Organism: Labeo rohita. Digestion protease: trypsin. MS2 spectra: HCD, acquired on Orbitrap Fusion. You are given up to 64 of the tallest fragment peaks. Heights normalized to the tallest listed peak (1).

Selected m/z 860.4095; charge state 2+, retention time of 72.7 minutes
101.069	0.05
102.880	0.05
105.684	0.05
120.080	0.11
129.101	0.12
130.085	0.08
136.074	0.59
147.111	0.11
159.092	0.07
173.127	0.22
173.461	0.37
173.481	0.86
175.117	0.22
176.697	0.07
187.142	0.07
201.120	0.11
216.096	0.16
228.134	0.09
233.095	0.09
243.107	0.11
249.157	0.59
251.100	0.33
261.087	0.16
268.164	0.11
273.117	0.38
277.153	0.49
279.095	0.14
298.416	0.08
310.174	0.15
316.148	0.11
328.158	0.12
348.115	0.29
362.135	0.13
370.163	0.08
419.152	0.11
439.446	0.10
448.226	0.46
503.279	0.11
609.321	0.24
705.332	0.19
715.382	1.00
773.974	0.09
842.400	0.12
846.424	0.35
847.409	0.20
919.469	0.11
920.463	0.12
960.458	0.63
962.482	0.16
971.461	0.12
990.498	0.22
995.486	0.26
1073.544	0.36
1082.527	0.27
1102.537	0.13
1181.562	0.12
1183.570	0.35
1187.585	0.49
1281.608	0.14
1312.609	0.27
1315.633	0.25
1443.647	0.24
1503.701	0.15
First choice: YLMETSGSLEGLEYK
Probability correct: 99%
Modified residues: none
Error: -1.7 ppm
Cleavages seen: 9 of 14
Precursor neutral mass: 1718.804 Da
Residues the ladder does not order: Y1-L2, G7-E10, G11-L12
Fragment annotation: 147.111 = y1; 310.174 = y2; 609.321 = y5; 995.486 = y9; 1082.527 = y10; 1183.570 = y11; 1312.609 = y12; 1443.647 = y13; 277.153 = b2; 1281.608 = b12; 129.101 = y1-H2O; 130.085 = y1-NH3; 920.463 = y8-H2O; 249.157 = a2; 362.135 = internal MET; 136.074 = Imm-Y